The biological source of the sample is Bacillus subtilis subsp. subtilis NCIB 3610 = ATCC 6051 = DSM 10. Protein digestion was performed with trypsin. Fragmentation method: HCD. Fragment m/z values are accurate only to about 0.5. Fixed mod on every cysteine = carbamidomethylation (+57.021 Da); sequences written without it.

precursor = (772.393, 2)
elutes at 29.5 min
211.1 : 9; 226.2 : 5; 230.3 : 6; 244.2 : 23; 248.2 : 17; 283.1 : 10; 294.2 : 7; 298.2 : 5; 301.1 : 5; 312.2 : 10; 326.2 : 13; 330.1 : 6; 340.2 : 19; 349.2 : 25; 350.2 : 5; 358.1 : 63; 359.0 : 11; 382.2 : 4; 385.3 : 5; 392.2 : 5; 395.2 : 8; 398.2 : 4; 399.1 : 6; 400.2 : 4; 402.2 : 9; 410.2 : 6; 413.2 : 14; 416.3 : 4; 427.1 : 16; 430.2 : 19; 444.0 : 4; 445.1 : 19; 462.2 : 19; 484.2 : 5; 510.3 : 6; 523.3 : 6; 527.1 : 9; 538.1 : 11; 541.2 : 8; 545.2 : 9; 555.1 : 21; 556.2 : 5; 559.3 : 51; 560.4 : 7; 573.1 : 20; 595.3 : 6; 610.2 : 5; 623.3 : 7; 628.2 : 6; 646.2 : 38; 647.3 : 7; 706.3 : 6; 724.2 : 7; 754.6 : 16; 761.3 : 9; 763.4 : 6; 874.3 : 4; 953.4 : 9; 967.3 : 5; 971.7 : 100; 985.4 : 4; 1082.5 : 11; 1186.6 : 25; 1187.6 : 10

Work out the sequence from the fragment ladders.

The precursor, m/z 772.393 with charge state 2+, has neutral mass 1542.771 Da.

Reading the y ions from the C-terminus, with water plus a proton (19.018) as the start:
y2 248.2: +229.2 = possibly D + N, or K/Q + T
y3 349.2: +101.0 = T
y4 462.2: +113.0 = L/I
y5 559.3: +97.1 = P
y6 646.2: +86.9 = S
y7 761.3: +115.1 = D
y8 874.3: +113.0 = L/I
y9 971.7: +97.4 = P
y11 1186.6: +214.9 = possibly K/Q + S, or N + T
From the end of the y ladder to the whole peptide (MH+): 357.2 = a stretch that the mass alone does not identify

b ladder (N-terminus first), start = proton (1.007):
b ion 358.1: +357.1 = a stretch that the mass alone does not identify
b ion 445.1: +87.0 = S
b ion 573.1: +128.0 = K/Q
b ion 985.4: +412.3 = a stretch that the mass alone does not identify
b ion 1082.5: +97.1 = P

Partial sequence: [357.1]S(K/Q)PLDSPLT[229.2]. Read L as L or I.

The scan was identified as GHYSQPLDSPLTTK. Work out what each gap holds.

The gap of 357.1 is GHY, calculated 357.144.
The gap of 229.2 is TK, calculated 229.143.
Its calculated mass is 1542.768 Da, and the precursor gives 1542.771.

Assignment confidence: 99%
Ions assigned:
971.7	y(9)
358.1	b(3)
559.3	y(5)
646.2	y(6)
1186.6	y(11)
349.2	y(3)
555.1	b(5)-H2O
573.1	b(5)
445.1	b(4)
340.2	b(3)-H2O
462.2	y(4)
248.2	y(2)
427.1	b(4)-H2O
359.0	b(3) isotope
1082.5	b(10)
1187.6	y(11) isotope
953.4	y(9)-H2O
761.3	y(7)
545.2	a(5)
541.2	y(5)-H2O or y(10)-H2O++
647.3	y(6) isotope
560.4	y(5) isotope
330.1	a(3)
763.4	p-H2O++
628.2	y(6)-H2O
350.2	y(3) isotope
967.3	b(9)-H2O
985.4	b(9)
874.3	y(8)